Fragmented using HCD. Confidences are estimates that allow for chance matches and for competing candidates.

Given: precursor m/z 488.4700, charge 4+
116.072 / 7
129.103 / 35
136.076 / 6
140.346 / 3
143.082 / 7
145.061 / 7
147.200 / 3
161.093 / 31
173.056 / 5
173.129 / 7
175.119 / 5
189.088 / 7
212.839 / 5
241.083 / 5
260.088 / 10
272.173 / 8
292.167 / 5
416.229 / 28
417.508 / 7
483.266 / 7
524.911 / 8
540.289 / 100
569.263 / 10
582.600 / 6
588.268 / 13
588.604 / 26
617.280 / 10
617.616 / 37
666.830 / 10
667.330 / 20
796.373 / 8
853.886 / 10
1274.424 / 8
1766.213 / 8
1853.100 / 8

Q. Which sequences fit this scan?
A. TSGDEEEEKDYKGPNPR
Reliability: high, 99%

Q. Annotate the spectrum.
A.
mz,ion
136.076,immonium Y
145.061,int(SG)
161.093,a2
173.056,int(GD)
175.119,y1
189.088,b2
260.088,int(SGD)
272.173,y2
292.167,int(YK)
416.229,y7++
483.266,y4
540.289,y5
569.263,y14+++
588.268,y15+++
588.604,y15+++ isotope
617.280,y16+++
666.830,y11++

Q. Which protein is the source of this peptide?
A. Endoplasmic reticulum lectin 1 (ERLEC1, Q96DZ1), residues 85 to 101.

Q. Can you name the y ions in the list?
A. y1, y2, y4, y5, y7, y11, y14, y15 and y16.